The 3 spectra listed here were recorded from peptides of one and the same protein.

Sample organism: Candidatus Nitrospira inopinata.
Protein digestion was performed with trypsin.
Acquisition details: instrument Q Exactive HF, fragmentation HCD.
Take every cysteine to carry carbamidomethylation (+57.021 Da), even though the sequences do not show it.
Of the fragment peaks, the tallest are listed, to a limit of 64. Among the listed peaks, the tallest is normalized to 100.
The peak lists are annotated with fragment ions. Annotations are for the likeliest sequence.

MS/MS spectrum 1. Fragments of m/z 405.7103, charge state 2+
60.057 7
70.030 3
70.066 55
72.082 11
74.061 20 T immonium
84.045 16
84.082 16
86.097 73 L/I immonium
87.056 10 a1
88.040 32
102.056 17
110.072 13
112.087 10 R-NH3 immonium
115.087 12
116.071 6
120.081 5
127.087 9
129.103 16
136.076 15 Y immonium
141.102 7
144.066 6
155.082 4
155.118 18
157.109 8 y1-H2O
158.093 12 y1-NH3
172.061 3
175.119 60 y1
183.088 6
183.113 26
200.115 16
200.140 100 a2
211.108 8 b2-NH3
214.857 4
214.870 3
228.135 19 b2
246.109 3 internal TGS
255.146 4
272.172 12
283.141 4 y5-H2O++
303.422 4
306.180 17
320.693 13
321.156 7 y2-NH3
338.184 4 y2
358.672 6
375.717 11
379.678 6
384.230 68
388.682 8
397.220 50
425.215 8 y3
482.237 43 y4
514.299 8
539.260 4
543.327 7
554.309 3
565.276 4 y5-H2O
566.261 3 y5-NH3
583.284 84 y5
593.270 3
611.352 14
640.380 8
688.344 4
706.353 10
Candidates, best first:
  NLTGSYR: 99%

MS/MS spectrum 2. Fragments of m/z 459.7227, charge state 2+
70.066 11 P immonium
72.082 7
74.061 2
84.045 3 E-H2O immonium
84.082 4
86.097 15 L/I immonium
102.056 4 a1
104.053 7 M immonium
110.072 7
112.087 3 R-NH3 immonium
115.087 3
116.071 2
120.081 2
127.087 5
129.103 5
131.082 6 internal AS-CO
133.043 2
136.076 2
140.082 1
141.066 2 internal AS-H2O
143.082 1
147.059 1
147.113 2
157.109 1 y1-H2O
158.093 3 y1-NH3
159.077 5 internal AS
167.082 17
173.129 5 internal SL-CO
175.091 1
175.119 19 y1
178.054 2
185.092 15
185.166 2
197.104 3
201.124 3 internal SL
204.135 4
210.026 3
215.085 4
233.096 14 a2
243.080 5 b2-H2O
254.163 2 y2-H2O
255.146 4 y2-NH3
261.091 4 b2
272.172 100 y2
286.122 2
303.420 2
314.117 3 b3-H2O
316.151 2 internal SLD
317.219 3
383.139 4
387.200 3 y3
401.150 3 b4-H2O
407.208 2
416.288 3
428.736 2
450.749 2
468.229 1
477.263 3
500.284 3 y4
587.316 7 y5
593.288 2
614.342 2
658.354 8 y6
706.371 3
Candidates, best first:
  EMASLDPR: 99%

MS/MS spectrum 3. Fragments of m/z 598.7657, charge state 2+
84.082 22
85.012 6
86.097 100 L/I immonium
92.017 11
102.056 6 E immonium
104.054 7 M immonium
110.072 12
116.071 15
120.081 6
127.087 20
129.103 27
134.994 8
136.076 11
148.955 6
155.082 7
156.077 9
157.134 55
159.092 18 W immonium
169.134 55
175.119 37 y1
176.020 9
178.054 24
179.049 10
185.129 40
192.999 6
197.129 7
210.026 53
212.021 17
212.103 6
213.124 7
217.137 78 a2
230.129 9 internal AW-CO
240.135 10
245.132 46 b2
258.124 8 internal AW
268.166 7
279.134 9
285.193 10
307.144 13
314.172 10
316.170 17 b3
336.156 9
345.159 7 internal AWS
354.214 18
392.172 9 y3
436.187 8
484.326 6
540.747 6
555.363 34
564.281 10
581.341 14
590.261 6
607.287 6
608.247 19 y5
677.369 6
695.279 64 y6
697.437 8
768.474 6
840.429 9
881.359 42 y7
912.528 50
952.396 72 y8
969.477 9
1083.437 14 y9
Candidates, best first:
  IMAWSSECGR: 99%

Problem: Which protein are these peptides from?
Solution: Multifunctional NAD(FAD)-dependent oxidoreductase/hodanese domain-/SirA-like redox domain/Peroxiredoxin domain-containing protein (NITINOP_0623, A0A0S4KR04).

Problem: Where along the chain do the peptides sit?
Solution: IMAWSSECGR (143-152), EMASLDPR (466-473), NLTGSYR (541-547).

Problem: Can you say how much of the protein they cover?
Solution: 5% (25 of 555 residues).